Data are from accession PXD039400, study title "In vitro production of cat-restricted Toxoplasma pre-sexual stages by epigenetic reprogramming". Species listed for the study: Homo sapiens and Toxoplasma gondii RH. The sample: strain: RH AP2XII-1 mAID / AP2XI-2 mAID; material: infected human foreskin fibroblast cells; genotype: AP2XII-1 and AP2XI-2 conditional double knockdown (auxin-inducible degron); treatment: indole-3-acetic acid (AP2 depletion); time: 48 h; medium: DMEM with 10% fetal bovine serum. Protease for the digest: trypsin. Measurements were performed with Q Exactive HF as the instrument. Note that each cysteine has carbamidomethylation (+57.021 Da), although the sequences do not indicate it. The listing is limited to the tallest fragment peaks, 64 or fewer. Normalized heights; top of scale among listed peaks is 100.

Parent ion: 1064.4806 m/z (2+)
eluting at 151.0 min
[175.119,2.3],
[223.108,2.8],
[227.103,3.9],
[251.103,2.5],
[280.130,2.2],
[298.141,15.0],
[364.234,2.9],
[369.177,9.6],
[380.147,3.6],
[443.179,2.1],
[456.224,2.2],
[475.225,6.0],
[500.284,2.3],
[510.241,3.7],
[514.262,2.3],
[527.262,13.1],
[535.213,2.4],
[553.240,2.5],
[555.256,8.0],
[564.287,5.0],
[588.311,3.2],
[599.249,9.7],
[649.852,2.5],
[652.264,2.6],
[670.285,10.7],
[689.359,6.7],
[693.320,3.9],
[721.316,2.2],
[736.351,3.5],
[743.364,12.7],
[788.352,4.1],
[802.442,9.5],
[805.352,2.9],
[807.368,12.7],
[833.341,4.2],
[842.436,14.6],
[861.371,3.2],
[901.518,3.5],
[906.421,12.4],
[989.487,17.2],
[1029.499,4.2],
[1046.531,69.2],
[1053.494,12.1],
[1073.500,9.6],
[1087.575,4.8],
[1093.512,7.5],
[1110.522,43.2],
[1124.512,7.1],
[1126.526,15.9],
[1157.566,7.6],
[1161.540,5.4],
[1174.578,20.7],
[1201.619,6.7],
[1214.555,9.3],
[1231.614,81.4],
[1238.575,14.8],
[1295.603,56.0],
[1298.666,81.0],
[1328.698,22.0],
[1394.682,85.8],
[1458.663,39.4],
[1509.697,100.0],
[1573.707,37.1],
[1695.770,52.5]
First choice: APEAWDYGQGFVNEEM(ox)IR
Match confidence: confident
Runners-up: none
Modifications: oxidation on M16
Matched intensity: 58%
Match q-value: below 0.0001
Source protein: NADH-cytochrome b5 reductase 3 (CYB5R3, P00387)
Position in protein: 242-259
Order taken from the database: A1-E3, E15-I17
Ion assignments:
- 175.119: y1+
- 280.130: b3-H2O+
- 298.141: b3+
- 369.177: b4+
- 500.284: y4-CH4SO+
- 527.262: a5+
- 555.256: b5+
- 564.287: y4+
- 599.249: int PEAWD
- 652.264: b6-H2O+
- 670.285: b6+
- 693.320: y5+
- 721.316: y12-NH3++
- 743.364: y6-CH4SO+
- 805.352: a7+
- 807.368: y6+
- 833.341: b7+
- 842.436: y7-CH4SO+
- 906.421: y7+
- 1046.531: y9-CH4SO+
- 1053.494: y8+
- 1093.512: y9-NH3+
- 1110.522: y9+
- 1174.578: y10-CH4SO+
- 1238.575: y10+
- 1295.603: y11+
- 1458.663: y12+
- 1509.697: y13-CH4SO+
- 1573.707: y13+
- 1695.770: y14-CH4SO+